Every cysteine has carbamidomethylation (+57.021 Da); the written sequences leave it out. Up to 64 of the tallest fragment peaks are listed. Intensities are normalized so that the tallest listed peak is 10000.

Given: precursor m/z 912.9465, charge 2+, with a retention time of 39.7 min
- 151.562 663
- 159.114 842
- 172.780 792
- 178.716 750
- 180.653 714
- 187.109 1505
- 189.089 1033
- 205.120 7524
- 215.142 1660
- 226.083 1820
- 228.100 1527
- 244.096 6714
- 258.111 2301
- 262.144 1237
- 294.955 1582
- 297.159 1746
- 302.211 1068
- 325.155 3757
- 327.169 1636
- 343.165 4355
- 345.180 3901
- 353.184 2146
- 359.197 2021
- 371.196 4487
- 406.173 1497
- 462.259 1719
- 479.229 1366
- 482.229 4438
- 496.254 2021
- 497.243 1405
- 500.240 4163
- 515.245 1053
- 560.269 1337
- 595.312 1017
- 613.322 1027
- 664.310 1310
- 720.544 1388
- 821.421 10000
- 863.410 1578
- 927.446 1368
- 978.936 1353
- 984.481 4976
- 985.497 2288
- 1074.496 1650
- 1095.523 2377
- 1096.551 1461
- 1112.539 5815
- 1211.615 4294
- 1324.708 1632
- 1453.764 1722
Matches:
1. ELQELVQYPVEHPDK isolated at M+1: very likely, 90%
Mods: none | Monoisotopic mass: 1822.9101 Da | Explained intensity: 51% | Protein match: Transitional endoplasmic reticulum ATPase (VCP, P55072) | Precursor neutral mass: 1823.878 Da (M+1 peak)
Marked peaks: 215.14 is a2; 258.11 is int QE; 262.14 is y2; 353.18 is b3-H2O; 359.20 is y3; 371.20 is b3; 479.23 is y4-NH3; 482.23 is b4-H2O; 496.25 is y4; 500.24 is b4; 595.31 is b5-H2O; 613.32 is b5; 821.42 is y7; 984.48 is y8; 985.50 is b8-H2O; 1095.52 is y9-NH3; 1112.54 is y9; 1211.62 is y10; 1324.71 is y11; 1453.76 is y12

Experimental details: Sample organism: Homo sapiens. Digest: trypsin. Fragmentation method: HCD.